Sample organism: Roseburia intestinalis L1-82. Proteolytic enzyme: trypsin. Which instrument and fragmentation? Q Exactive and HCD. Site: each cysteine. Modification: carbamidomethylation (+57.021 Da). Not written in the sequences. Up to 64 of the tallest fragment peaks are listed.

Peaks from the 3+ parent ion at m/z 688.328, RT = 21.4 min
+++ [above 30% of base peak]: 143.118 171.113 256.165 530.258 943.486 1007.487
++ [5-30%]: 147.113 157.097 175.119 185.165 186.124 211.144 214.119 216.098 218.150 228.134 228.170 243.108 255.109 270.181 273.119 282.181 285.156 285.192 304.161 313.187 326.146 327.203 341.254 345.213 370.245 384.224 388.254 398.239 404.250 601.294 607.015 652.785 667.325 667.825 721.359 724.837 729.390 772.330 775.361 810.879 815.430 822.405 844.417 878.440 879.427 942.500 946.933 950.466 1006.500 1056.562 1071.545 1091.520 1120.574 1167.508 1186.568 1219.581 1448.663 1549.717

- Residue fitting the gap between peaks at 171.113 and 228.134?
  Here the gap is 57.021, a match for glycine (G) with its residue mass of 57.021.

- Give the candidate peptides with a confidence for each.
  VAGNTATDFDNIDKAPEER
Reliability: high

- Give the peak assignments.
  143.118,a2
171.113,b2
175.119,y1
228.134,b3
243.108,internal-AGN
255.109,internal-GNT-H2O
273.119,internal-GNT
304.161,y2
530.258,y4
601.294,y5
667.325,y11^2+
667.825,y11^2+ 13C
724.837,y12^2+
729.390,y6
775.361,y13^2+
810.879,y14^2+
844.417,y7
946.933,y17^2+
1071.545,y9
1186.568,y10
1448.663,y12
1549.717,y13
Further peaks fit a co-eluting peptide: VGVIGAGTM[+15.9949]GQGIAK, 2+, precursor 687.87. Ions: y1 147.113, b2 157.097, y2 218.150, b3 256.165, y4 388.254, y9 878.440, y11 1006.500